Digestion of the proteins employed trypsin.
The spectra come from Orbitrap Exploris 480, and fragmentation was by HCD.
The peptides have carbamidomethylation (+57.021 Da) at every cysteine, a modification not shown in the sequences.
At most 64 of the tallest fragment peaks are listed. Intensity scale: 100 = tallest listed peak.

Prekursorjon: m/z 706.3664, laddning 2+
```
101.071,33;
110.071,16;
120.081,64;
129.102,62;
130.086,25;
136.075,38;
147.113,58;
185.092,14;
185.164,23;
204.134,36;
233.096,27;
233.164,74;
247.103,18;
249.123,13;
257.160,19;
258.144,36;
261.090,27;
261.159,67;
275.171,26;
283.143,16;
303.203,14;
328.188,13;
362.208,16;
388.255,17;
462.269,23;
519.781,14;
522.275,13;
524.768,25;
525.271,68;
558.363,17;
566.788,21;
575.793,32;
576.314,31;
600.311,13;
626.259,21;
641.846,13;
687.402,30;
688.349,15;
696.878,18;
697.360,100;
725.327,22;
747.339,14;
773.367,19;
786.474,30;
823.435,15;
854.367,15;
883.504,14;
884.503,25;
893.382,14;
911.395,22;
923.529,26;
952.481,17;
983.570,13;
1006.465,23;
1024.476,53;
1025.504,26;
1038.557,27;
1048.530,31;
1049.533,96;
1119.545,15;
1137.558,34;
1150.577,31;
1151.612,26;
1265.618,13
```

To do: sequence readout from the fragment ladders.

For the precursor at m/z 706.3664 in charge state 2+, the neutral mass is 1410.718 Da.

y ladder (C-terminus first), start = water + proton (19.018):
y1 147.113: +128.095 = K
y2 275.171: +128.058 = Q
y3 388.255: +113.084 = L/I
y5 558.363: +170.108 = possibly A + V, or G + L/I (order not shown)
y6 687.402: +129.039 = E
y7 786.474: +99.072 = V
y8 923.529: +137.055 = H
y9 1038.557: +115.028 = D
Step from the final y ion to the whole peptide (MH+): 373.17 = residues left unassigned

We read the b series from the N-terminus, starting from a proton (1.007):
b2 261.090: +260.083 = possibly E + M (order not shown)
b(n) 626.259: +365.169 = residues left unassigned
b(n) 725.327: +99.068 = V
b(n) 854.367: +129.040 = E
b(n) 911.395: +57.028 = G
b(n) 1024.476: +113.081 = L/I
b(n) 1137.558: +113.082 = L/I
b(n) 1265.618: +128.060 = Q
Remainder from the last b ion to MH+ minus water: 128.10 = K

b 261.090 plus y 1038.557 differs from the neutral mass plus two protons by 113.09 = L/I

Putting the steps together: [260.083]LDHVEGLLQK. This is not a full sequence. Mass does not tell L from I, so L stands for either.

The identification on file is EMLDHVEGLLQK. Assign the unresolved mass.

EM weighs 260.083, for the gap of 260.083.
Its calculated mass is 1410.718 Da, and the precursor gives 1410.718.

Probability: 99%
What each peak is: 101.071 [immonium Q] | 110.071 [immonium H] | 129.102 [y1-H2O] | 130.086 [y1-NH3] | 147.113 [y1] | 233.096 [a2] | 257.160 [y2-H2O] | 258.144 [y2-NH3] | 261.090 [b2] | 275.171 [y2] | 388.255 [y3] | 462.269 [y8^2] | 519.781 [y9^2] | 558.363 [y5] | 626.259 [b5] | 641.846 [y11^2] | 687.402 [y6] | 697.360 [parent-H2O^2] | 725.327 [b6] | 786.474 [y7] | 854.367 [b7] | 893.382 [b8-H2O] | 911.395 [b8] | 923.529 [y8] | 1006.465 [b9-H2O] | 1024.476 [b9] | 1038.557 [y9] | 1119.545 [b10-H2O] | 1137.558 [b10] | 1265.618 [b11]